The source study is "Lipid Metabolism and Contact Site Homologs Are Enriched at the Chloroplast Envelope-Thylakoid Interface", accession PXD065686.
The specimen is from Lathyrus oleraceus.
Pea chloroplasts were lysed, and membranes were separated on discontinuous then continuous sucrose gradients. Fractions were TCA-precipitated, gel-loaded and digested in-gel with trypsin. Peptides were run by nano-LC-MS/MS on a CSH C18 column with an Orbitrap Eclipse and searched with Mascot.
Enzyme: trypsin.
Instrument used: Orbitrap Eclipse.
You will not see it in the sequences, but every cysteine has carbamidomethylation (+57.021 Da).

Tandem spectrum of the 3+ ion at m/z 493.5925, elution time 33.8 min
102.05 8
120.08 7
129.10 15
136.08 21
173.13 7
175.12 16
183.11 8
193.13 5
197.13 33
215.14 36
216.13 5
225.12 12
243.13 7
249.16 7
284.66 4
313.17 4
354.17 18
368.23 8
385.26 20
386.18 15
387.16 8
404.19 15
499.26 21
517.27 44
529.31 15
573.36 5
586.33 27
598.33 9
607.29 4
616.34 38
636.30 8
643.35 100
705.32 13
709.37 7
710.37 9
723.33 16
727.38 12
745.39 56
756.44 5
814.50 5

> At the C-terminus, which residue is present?
R = arginine.

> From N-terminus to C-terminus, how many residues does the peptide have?
The peptide has 15 residues.

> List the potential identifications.
SKEGYASIGGGSPLR 99%

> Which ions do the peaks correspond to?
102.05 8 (imm. E)
120.08 7 (unknown)
129.10 15 (unknown)
136.08 21 (imm. Y)
173.13 7 (unknown)
175.12 16 (y_1)
183.11 8 (unknown)
193.13 5 (y_3(2+))
197.13 33 (unknown)
215.14 36 (unknown)
216.13 5 (b_2)
225.12 12 (unknown)
243.13 7 (unknown)
249.16 7 (unknown)
284.66 4 (y_6-18(2+))
313.17 4 (y_7-18(2+))
354.17 18 (unknown)
368.23 8 (y_3-17)
385.26 20 (y_3)
386.18 15 (unknown)
387.16 8 (unknown)
404.19 15 (unknown)
499.26 21 (unknown)
517.27 44 (unknown)
529.31 15 (y_5)
573.36 5 (unknown)
586.33 27 (y_6)
598.33 9 (unknown)
607.29 4 (unknown)
616.34 38 (unknown)
636.30 8 (b_6)
643.35 100 (y_7)
705.32 13 (b_7-18)
709.37 7 (unknown)
710.37 9 (unknown)
723.33 16 (b_7)
727.38 12 (unknown)
745.39 56 (unknown)
756.44 5 (y_8)
814.50 5 (unknown)

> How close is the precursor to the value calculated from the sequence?
We calculate m/z 493.5914, so the error is +2.1 ppm.

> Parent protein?
Ferrochelatase (KIW84_071082, A0A9D4VIH0, Pisum sativum), residues 170 to 184 (other genes whose proteins hold it: 1).

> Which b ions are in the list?
b2, b6 and b7.